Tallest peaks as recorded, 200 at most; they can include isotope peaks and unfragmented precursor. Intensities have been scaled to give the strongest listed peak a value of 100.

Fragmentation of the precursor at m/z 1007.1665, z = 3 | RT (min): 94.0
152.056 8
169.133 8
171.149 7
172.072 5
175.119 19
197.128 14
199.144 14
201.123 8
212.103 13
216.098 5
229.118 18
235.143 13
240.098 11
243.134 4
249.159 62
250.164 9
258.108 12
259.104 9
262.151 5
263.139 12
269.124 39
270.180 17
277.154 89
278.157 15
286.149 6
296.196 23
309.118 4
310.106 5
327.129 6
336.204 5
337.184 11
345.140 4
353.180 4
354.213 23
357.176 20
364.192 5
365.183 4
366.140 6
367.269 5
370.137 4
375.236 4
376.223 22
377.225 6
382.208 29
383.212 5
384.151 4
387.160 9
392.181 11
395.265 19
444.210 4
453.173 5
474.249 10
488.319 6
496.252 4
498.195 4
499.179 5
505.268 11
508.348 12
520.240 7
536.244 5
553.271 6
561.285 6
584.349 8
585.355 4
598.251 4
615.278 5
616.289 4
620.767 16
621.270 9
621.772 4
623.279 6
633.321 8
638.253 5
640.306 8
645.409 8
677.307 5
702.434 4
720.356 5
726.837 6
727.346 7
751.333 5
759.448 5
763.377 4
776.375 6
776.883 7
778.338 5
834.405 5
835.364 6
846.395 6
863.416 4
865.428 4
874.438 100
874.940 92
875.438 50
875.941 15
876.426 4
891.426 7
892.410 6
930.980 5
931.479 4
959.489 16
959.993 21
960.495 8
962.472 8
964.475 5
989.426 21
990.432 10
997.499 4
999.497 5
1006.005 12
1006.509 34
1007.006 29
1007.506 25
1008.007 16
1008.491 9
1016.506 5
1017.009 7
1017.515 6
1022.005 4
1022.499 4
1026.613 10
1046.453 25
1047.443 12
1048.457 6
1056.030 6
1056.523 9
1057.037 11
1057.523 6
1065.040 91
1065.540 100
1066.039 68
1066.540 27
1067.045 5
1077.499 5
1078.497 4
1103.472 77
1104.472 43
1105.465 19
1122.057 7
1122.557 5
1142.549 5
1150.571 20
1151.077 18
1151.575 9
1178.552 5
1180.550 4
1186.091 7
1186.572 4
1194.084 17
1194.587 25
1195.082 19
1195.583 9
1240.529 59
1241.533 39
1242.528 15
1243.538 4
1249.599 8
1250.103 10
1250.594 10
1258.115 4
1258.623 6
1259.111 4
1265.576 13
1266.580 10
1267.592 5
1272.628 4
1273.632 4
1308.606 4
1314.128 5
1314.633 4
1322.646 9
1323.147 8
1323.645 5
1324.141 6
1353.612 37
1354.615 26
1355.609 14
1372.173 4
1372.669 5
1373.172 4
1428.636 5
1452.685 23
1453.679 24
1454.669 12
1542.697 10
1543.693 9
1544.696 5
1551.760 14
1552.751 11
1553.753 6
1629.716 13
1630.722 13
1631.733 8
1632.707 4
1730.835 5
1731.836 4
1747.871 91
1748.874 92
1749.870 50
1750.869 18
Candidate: IYVEQSGNPNGIPVVVLHGGPGGGC[Carbamidomethyl]SPAMR (confidence 99%)
Mods: carbamidomethylation on C25
Calculated mass: 3018.4804 Da
Bonds covered: 23 of 29
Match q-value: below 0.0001
From protein: Proline iminopeptidase (pip, Q5LWK9)
Protein positions: 24-53
Taxon: Ruegeria pomeroyi
Order taken from the database: I1-Y2, P13-V14, P21-G22, G24-C25, P27-M29
Peaks accounted for:
  874.438 y18(2+)
  1065.540 y22(2+) iso1
  1748.874 y18 iso1
  874.940 y18(2+) iso1
  1065.040 y22(2+)
  1747.871 y18
  277.154 b2
  1103.472 y12
  1066.039 y22(2+) iso2
  249.159 a2
  1240.529 y13
  1749.870 y18 iso2
  875.438 y18(2+) iso2
  1104.472 y12 iso1
  269.124 internal GNP
  1241.533 y13 iso1
  1353.612 y14
  382.208 internal PNGI
  1066.540 y22(2+) iso3
  1354.615 y14 iso1
  1194.587 y25(2+) iso1
  1046.453 y11
  1453.679 y15 iso1
  1452.685 y15
  296.196 internal PVV
  376.223 b3
  959.993 y20(2+) iso1
  989.426 y10
  357.176 internal VEQ
  1150.571 y24(2+)
  395.265 internal PVVV
  1195.082 y25(2+) iso2
  175.119 y1
  1151.077 y24(2+) iso1
  229.118 y4-NH3(2+)
  1750.869 y18 iso3
  1194.084 y25(2+)
  620.767 y13(2+)
  959.489 y20(2+)
  278.157 b2 iso1
  1242.528 y13 iso2
  875.941 y18(2+) iso3
  197.128 internal PV
  199.144 internal VV
  1355.609 y14 iso2
  1551.760 y16
  212.103 internal NP
  235.143 internal YV-CO
  263.139 internal YV
  258.108 internal EQ
  508.348 internal PVVVL
  392.181 internal YVE
  505.268 b4
  240.098 internal EQ-H2O
  1552.751 y16 iso1
  990.432 y10 iso1
  1250.594 y26-NH3(2+) iso2
  1250.103 y26-NH3(2+) iso1
  474.249 y4
  1151.575 y24(2+) iso2
  1056.523 y22-NH3(2+)
  1195.583 y25(2+) iso3
  387.160 internal QSGN
  259.104 internal SGN
  1322.646 y27(2+)
  621.270 y13(2+) iso1
  250.164 a2 iso1
  1323.147 y27(2+) iso1
  1249.599 y26-NH3(2+)
  645.409 internal PVVVLH
  960.495 y20(2+) iso2
  633.321 b5
  169.133 internal PV-CO
  1122.057 y23(2+)
  171.149 internal VV-CO
  520.240 internal YVEQ
  1017.009 y21(2+) iso1
  891.426 b8
  776.883 y16(2+) iso1
  726.837 y15(2+)
  1258.623 y26(2+) iso1
  377.225 b3 iso1
  561.285 y5
  327.129 internal EQS-H2O
  776.375 y16(2+)
  835.364 y8
  1324.141 y27(2+) iso3
  1553.753 y16 iso2
  1017.515 y21(2+) iso2
  930.980 y19(2+)
  720.356 b6
  216.098 internal QS
  677.307 y14(2+)
  1122.557 y23(2+) iso1
  778.338 y7
  1730.835 y18-NH3
  1323.645 y27(2+) iso2
  172.072 internal GN
  1314.128 y27-NH3(2+)
  383.212 internal PNGI iso1
  1372.669 y28(2+) iso1
  1016.506 y21(2+)
  1243.538 y13 iso3
  616.289 b5-NH3
  865.428 y18-H2O(2+)
  1372.173 y28(2+)
  621.772 y13(2+) iso2
  1258.115 y26(2+)
  1373.172 y28(2+) iso2
  1273.632 b26(2+)
  931.479 y19(2+) iso1
  345.140 internal EQS
  444.210 internal VEQS
  1314.633 y27-NH3(2+) iso1
  1272.628 b12
  1731.836 y18-NH3 iso1

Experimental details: The study covers Alteromonas macleodii and Ruegeria pomeroyi DSS-3. Experimental condition: strain: DSS-3; material: cells; medium: glucose + acetate. Digested with trypsin. The peptides were measured on Orbitrap Fusion.